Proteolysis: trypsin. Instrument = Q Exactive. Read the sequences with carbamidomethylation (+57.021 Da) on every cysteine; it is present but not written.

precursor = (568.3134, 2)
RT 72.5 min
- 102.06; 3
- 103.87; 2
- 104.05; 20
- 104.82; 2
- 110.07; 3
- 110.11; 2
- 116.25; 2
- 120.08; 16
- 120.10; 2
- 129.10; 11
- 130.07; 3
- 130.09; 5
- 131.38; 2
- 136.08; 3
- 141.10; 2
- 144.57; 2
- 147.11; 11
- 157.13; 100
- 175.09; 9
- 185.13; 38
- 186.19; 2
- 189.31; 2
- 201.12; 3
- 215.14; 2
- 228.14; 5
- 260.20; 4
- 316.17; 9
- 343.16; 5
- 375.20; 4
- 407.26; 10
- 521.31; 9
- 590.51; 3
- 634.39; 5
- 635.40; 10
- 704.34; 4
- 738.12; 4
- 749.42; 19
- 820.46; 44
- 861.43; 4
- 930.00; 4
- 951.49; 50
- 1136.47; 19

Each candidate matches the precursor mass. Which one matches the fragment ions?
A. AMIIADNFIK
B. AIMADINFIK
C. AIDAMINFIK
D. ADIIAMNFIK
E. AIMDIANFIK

B, namely AIMADINFIK. Matched ions (b and y): 6 for A, 10 for B, 7 for C, 4 for D and 8 for E.

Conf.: confident
Peak labels:
mz,ion
104.05,imm. M
120.08,imm. F
129.10,y1-H2O
130.09,y1-NH3
147.11,y1
157.13,a2
185.13,b2
228.14,IN internal
260.20,y2
316.17,b3
343.16,DIN internal
407.26,y3
521.31,y4
634.39,y5
749.42,y6
820.46,y7
951.49,y8